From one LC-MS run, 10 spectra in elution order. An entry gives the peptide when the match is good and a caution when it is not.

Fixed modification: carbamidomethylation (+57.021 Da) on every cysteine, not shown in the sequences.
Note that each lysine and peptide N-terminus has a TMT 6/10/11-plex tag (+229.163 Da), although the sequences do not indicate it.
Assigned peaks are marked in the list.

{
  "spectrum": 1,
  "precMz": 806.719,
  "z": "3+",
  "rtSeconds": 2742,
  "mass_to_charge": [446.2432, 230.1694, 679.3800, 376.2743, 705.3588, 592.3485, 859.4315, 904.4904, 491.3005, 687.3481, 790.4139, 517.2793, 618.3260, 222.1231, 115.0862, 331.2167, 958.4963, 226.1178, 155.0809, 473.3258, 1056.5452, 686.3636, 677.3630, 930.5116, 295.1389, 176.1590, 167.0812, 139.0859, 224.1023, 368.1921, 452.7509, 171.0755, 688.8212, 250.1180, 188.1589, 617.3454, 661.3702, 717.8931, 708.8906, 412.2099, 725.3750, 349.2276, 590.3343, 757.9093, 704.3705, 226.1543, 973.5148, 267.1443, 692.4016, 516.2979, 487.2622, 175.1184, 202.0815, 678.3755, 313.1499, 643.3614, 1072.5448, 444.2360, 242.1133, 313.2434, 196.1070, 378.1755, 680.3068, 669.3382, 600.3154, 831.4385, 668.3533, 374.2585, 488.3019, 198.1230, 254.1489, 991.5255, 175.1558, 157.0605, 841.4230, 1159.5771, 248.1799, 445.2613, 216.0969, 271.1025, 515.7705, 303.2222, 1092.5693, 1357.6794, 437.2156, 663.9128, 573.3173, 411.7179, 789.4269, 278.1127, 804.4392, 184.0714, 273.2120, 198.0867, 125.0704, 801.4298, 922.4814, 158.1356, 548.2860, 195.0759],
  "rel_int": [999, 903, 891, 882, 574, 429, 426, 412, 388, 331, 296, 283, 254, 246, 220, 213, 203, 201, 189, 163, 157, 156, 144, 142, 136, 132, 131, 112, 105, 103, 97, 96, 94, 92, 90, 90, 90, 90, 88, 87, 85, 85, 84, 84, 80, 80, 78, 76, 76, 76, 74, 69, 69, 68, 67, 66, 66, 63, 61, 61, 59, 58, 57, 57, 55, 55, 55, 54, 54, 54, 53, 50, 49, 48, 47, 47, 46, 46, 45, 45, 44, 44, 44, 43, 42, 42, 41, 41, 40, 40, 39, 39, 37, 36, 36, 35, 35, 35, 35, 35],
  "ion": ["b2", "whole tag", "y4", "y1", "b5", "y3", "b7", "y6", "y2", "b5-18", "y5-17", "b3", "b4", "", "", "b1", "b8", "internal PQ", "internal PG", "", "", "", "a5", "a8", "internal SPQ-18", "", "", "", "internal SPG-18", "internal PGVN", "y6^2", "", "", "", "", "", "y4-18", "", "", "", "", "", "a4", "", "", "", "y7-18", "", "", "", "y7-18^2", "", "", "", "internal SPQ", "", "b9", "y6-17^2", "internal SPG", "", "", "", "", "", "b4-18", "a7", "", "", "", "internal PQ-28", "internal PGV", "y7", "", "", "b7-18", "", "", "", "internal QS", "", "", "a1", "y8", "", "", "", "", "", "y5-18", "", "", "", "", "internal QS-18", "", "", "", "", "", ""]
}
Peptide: TN(deam)ATSPGVNS(ph)STSPQSTDK 90%
Monoisotopic mass: 2417.1365 Da | Protein's organism: Homo sapiens | Precursor neutral mass: 2417.135 Da | Residues the ladder does not order: P6-G7, S10-S11, P14-Q15

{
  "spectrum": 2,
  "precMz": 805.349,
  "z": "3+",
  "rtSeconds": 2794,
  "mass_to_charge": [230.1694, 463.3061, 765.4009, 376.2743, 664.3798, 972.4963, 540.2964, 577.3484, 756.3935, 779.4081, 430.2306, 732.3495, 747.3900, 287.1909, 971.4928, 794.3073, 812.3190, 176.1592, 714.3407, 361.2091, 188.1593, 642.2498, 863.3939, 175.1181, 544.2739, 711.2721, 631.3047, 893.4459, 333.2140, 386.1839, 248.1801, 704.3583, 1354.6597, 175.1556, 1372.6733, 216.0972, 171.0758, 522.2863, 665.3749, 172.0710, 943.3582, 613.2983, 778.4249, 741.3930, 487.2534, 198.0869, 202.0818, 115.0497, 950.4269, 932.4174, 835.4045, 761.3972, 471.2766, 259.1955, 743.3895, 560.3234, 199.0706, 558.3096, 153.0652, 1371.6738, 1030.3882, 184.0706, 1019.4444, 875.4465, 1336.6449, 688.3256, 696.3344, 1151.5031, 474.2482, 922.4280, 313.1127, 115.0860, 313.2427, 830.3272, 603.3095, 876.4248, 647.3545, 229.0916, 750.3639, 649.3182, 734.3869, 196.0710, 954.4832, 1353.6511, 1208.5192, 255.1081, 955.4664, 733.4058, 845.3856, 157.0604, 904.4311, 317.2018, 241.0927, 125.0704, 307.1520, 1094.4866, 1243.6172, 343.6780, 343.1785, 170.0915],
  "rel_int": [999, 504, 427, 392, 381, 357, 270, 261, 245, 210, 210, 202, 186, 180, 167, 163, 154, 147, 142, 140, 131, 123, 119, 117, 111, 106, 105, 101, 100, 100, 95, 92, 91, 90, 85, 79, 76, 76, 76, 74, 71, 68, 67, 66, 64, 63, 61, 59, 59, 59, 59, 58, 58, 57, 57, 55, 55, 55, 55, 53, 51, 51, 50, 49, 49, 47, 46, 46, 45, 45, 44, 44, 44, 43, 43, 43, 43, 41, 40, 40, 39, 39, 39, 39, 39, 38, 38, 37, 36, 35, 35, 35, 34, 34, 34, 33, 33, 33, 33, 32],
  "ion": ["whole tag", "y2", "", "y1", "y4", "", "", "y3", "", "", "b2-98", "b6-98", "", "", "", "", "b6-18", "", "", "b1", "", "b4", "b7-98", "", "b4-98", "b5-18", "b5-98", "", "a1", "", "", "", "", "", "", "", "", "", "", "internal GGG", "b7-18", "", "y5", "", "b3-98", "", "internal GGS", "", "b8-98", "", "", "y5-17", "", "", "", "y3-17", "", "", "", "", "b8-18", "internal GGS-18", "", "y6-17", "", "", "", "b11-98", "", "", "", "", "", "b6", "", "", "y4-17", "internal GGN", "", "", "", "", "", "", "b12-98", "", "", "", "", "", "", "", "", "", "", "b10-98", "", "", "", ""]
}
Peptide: MS(ph)GGSTMSSGGGNTNNSNSK as its M+1 isotope 99%
Monoisotopic mass: 2412.0452 Da | Protein's organism: Homo sapiens | Precursor neutral mass: 2413.025 Da (M+1 peak) | Residues the ladder does not order: S2-G4, S5-T6, M7-N15

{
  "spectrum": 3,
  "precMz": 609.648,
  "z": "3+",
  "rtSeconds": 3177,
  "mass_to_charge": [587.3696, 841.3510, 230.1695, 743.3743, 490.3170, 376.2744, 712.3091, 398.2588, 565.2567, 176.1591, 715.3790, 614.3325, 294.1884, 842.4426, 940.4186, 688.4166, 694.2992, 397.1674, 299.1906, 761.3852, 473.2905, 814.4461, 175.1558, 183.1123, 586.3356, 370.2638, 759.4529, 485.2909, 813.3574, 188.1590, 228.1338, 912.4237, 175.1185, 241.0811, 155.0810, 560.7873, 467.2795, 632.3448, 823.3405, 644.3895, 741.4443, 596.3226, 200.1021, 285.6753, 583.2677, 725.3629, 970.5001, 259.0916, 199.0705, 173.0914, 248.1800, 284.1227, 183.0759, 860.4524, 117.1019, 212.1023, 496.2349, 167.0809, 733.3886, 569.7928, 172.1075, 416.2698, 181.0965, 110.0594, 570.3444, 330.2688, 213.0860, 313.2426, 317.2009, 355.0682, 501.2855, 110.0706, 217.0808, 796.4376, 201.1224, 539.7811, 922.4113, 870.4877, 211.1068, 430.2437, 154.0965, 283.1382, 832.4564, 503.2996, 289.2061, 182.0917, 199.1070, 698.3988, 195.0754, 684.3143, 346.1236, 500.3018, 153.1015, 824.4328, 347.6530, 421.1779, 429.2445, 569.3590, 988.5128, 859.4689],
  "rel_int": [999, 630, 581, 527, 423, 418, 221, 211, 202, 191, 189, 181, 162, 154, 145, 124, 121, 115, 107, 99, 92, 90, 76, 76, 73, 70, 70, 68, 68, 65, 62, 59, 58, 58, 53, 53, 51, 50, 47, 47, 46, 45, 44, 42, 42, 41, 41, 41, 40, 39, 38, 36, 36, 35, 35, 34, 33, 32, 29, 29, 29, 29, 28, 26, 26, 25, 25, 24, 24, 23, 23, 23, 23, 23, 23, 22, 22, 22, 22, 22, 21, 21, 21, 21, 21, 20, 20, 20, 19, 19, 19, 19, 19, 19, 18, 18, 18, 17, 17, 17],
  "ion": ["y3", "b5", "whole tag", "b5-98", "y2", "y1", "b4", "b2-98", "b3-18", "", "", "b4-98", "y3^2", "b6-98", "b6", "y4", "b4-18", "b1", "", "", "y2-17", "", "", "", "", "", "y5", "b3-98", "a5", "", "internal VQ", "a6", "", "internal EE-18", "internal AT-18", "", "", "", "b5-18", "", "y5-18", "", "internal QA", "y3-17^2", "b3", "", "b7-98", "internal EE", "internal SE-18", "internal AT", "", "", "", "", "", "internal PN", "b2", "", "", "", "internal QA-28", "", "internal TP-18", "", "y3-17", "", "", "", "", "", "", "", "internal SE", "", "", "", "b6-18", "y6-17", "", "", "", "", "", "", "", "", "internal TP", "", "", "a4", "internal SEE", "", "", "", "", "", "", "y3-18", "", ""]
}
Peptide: S(ph)VSEEVQATPNK 95%
Monoisotopic mass: 1825.9229 Da | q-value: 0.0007 | Protein's organism: Homo sapiens | Precursor neutral mass: 1825.922 Da | Residues the ladder does not order: none

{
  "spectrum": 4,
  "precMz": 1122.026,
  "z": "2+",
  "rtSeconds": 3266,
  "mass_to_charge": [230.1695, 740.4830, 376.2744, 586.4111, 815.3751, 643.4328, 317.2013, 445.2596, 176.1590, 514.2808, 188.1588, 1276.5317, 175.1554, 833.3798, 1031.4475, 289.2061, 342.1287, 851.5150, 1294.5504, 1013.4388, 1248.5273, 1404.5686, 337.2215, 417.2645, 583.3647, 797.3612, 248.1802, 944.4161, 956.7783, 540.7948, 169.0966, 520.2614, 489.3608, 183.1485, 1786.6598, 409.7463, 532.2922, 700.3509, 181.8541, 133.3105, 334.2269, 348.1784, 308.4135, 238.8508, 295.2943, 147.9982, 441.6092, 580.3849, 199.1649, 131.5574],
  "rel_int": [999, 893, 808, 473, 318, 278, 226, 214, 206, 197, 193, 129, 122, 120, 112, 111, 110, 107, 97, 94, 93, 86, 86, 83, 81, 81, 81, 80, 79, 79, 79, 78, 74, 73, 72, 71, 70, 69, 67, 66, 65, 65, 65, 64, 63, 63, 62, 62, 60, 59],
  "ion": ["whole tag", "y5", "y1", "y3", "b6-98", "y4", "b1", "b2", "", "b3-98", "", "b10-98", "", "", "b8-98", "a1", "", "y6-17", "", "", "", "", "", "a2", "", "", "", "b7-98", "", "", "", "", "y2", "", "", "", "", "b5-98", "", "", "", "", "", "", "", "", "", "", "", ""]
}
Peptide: SQS(ph)GEDESMNQPGPIK as its M+1 isotope 50%; SQSGEDES(ph)MNQPGPIK as its M+1 isotope 50%
Too few site-determining ions to place the modification firmly.
Protein's organism: Homo sapiens | Precursor neutral mass: 2242.037 Da (M+1 peak)

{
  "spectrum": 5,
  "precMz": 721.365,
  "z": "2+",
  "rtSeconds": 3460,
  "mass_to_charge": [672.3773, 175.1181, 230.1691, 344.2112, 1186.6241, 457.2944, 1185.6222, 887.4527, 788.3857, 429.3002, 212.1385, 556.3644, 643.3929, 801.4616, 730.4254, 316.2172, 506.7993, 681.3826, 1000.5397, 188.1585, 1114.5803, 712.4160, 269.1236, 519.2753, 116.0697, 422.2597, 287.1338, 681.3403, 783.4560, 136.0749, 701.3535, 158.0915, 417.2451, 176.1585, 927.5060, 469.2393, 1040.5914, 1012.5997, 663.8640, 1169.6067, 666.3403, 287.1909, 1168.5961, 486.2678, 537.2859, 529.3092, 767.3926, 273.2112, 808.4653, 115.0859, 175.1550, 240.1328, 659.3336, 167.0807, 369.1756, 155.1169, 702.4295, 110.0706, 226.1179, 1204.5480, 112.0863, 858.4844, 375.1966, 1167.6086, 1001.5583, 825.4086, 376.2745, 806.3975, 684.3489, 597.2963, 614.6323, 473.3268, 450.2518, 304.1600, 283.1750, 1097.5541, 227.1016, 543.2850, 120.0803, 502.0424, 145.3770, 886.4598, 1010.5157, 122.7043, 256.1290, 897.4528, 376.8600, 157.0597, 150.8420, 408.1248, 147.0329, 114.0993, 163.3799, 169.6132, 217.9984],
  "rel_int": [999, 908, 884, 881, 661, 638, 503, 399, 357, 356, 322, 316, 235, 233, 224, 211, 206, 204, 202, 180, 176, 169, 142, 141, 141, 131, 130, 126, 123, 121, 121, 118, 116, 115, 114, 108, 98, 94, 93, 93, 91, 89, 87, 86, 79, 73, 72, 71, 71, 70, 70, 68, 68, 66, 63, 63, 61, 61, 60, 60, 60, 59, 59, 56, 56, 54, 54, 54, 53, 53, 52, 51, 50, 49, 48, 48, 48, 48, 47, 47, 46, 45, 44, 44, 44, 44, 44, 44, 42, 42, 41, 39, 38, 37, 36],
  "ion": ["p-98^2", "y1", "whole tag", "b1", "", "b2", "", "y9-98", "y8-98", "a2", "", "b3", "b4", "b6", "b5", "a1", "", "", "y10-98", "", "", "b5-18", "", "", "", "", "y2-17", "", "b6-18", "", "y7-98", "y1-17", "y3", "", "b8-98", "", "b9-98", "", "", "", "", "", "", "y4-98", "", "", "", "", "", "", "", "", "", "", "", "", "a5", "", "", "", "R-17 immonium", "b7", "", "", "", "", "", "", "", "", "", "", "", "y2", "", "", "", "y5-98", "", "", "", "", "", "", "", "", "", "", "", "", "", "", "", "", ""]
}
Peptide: NIVSSAGS(ph)LER 99%
Monoisotopic mass: 1440.7177 Da | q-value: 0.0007 | Protein's organism: Homo sapiens | Precursor neutral mass: 1440.715 Da | Residues the ladder does not order: none

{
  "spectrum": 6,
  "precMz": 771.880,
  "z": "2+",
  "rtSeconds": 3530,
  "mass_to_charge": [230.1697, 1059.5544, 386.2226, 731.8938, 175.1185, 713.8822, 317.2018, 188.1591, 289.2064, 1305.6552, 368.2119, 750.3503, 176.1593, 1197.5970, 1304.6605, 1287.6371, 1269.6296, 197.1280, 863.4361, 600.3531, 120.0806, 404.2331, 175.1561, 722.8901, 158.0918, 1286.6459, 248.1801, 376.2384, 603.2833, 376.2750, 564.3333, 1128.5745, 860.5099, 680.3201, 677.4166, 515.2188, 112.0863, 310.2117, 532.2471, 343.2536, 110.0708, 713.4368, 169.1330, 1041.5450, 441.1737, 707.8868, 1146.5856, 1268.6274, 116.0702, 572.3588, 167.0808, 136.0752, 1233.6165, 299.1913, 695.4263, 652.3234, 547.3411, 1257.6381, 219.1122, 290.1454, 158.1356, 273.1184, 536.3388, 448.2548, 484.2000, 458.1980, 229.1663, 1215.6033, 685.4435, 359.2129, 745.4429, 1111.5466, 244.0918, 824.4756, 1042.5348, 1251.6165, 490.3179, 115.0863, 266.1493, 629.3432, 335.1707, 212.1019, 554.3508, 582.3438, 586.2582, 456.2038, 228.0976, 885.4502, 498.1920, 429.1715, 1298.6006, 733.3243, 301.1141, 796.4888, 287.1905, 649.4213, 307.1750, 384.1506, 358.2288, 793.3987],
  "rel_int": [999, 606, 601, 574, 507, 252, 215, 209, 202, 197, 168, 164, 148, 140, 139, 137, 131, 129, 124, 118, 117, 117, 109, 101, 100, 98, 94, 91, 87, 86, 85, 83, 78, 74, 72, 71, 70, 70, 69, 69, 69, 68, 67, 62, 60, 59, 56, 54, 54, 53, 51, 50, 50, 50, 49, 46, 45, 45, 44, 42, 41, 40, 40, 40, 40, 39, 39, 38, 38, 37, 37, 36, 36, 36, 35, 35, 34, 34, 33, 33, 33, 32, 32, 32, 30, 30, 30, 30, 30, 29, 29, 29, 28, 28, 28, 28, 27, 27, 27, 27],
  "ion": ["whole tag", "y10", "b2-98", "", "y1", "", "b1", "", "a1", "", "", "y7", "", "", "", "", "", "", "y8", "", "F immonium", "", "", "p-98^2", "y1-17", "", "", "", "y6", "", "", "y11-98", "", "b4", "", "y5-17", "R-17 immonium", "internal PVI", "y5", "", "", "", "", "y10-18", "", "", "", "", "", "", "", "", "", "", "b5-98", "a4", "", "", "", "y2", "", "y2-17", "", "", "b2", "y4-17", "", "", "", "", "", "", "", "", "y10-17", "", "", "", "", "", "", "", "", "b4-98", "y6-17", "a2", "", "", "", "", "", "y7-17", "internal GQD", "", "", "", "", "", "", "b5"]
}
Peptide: SS(ph)PVIFAGGQDR 95%
Monoisotopic mass: 1541.7442 Da | Protein's organism: Homo sapiens | Precursor neutral mass: 1541.745 Da | Residues the ladder does not order: P3-V4, G8-Q10

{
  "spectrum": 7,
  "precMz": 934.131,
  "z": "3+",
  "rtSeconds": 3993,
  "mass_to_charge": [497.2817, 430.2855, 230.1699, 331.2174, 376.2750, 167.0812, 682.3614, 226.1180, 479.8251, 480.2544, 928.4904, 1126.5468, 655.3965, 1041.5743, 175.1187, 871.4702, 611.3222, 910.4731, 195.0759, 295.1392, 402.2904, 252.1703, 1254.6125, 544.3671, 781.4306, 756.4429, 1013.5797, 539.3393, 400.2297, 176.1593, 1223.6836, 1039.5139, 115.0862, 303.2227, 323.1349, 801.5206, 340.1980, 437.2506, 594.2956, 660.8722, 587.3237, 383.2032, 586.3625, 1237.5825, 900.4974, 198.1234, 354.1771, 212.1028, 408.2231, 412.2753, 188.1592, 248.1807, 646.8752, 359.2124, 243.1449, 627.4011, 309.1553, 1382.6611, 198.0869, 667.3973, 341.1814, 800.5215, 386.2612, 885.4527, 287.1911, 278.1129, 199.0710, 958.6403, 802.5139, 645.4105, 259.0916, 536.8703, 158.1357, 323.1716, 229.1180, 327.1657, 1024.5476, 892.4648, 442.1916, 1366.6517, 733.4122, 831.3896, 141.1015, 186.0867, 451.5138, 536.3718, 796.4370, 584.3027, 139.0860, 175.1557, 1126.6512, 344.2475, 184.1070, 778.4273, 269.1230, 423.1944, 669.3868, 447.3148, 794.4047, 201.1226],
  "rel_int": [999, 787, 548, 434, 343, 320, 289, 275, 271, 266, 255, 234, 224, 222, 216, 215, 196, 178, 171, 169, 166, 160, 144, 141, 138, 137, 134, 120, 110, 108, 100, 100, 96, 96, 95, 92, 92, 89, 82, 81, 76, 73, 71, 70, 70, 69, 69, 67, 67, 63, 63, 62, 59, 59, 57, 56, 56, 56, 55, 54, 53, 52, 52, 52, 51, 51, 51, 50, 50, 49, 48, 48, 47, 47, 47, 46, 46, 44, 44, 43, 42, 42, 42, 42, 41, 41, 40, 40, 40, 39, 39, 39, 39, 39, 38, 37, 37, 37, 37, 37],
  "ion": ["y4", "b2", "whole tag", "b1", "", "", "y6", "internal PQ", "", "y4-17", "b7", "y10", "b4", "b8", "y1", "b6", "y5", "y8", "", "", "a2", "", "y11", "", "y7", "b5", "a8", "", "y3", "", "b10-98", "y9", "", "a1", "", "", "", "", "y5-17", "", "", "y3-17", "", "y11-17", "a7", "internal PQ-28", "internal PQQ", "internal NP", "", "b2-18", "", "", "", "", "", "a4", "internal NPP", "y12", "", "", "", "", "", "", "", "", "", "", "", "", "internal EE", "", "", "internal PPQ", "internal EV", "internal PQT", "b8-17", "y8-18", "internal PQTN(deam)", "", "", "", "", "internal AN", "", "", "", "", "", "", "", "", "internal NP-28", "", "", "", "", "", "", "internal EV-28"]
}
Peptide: TVPQTN(deam)GLLS(ph)PQQSEEVANPPQR 90%
Monoisotopic mass: 2799.3643 Da | Protein's organism: Homo sapiens | Precursor neutral mass: 2799.371 Da | Residues the ladder does not order: P3-Q4, L9-P11, P21-Q22

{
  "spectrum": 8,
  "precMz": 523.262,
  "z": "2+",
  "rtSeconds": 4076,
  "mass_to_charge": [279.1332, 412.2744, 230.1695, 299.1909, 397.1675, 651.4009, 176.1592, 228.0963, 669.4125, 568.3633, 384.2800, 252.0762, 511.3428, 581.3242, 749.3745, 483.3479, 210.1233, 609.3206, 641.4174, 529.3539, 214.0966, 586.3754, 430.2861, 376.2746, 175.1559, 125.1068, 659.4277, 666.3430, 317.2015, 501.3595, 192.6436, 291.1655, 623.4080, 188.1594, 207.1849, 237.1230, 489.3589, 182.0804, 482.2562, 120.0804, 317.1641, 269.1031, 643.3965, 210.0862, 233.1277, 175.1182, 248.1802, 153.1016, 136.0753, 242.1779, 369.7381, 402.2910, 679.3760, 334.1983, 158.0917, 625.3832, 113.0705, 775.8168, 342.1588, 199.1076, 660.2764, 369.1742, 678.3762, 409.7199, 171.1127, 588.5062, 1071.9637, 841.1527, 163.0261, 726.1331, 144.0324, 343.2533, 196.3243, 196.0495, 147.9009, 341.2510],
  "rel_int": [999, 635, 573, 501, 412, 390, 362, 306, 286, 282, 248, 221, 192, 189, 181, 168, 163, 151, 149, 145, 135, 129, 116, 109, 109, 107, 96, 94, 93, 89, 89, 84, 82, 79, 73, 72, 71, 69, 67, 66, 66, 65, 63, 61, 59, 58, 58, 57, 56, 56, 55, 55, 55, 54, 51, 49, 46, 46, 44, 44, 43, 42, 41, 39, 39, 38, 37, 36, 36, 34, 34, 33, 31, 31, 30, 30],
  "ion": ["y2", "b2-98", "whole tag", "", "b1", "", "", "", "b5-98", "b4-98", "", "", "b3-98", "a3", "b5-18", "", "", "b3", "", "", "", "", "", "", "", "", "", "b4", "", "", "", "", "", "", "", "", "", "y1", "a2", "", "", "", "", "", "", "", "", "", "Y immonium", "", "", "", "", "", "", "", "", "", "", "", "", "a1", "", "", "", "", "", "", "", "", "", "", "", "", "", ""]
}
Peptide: S(ph)LVGTPY 95%; SLVGT(ph)PY 5%
Too few site-determining ions to place the modification firmly.
Monoisotopic mass: 1044.5096 Da | Precursor neutral mass: 1044.509 Da | Residues the ladder does not order: L2-V3

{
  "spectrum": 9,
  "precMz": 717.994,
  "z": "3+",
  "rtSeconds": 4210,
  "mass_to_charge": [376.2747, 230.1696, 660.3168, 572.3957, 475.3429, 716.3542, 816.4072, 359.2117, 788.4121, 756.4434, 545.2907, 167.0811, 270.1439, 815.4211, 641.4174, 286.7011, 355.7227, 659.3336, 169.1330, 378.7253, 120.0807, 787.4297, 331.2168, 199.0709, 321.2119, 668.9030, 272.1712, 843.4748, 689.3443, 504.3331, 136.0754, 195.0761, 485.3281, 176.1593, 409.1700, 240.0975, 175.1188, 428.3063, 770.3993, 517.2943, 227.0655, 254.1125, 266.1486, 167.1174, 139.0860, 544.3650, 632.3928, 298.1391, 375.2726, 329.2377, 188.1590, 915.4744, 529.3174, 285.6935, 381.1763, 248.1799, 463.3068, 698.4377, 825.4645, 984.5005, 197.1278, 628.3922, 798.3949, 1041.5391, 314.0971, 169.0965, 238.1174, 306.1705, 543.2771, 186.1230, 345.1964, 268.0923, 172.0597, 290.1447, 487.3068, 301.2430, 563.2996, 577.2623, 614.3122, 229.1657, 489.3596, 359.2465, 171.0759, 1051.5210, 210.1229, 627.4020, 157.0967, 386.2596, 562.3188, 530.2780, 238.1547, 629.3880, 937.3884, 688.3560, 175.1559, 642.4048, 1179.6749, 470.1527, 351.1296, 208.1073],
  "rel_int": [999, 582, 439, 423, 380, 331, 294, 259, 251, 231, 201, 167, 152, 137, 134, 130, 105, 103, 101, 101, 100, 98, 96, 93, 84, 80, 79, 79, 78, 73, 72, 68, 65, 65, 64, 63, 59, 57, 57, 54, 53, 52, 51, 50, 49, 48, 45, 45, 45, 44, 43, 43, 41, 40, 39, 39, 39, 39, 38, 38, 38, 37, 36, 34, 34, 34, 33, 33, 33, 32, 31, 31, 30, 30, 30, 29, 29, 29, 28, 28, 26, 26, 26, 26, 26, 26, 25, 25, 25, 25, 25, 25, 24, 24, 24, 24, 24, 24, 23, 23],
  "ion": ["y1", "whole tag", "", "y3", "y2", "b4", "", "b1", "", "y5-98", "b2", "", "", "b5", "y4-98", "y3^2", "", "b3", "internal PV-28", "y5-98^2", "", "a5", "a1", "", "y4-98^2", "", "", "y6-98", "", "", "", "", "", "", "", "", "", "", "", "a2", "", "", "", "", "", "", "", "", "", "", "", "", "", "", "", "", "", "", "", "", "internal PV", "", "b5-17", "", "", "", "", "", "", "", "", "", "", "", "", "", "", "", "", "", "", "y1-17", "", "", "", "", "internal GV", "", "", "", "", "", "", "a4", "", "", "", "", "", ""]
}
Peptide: EWNGVVS(ph)ESDS(ph)PVK as its M+1 isotope 85%; another sequence or form 15%
Monoisotopic mass: 2149.9740 Da | Protein's organism: Homo sapiens | Precursor neutral mass: 2150.960 Da (M+1 peak) | Residues the ladder does not order: V6-S11

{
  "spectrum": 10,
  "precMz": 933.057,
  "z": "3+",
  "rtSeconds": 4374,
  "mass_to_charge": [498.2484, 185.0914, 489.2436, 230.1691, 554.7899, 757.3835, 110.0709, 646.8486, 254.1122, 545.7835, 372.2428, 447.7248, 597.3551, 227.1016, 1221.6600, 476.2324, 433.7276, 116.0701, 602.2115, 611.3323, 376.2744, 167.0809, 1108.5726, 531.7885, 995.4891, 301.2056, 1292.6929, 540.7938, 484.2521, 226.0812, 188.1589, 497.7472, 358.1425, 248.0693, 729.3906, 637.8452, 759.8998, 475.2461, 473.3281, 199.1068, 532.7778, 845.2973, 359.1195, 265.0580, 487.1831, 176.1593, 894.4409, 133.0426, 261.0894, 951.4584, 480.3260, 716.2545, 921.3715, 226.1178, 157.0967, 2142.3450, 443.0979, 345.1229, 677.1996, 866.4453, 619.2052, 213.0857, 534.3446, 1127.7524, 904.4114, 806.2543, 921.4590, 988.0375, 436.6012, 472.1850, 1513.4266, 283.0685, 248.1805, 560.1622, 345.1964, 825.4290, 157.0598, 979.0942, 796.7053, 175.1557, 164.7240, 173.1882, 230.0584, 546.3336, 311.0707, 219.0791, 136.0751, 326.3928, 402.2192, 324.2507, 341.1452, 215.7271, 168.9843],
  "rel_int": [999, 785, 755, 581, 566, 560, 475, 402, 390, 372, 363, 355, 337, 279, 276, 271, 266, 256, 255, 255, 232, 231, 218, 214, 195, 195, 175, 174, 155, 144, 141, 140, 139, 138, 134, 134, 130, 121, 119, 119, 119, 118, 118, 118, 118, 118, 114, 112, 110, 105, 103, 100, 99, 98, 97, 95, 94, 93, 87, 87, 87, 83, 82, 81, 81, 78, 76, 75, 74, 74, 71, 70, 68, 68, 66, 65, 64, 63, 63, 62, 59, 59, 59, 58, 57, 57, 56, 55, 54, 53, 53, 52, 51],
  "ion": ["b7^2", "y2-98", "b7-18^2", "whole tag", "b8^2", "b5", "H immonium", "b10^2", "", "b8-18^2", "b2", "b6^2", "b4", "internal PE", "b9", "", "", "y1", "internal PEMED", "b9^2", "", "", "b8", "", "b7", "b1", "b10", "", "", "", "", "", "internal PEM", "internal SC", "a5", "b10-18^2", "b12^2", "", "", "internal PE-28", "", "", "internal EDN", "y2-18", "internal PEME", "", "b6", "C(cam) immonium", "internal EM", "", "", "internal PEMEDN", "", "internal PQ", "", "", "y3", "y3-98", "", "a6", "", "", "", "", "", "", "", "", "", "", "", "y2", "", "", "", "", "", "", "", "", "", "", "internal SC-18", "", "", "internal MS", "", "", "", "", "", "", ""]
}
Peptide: AAPQCHTLLAPEMEDNEMSCS(ph)P 98%
Monoisotopic mass: 2796.1467 Da | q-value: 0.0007 | Protein's organism: Homo sapiens | Precursor neutral mass: 2796.149 Da | Residues the ladder does not order: P3-Q4, P11-E12, M13-S19

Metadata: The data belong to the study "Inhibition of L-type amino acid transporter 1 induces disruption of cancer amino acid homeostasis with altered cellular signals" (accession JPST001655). The sample was sourced from Homo sapiens. The digesting enzyme was trypsin. Analysis was carried out on Q Exactive.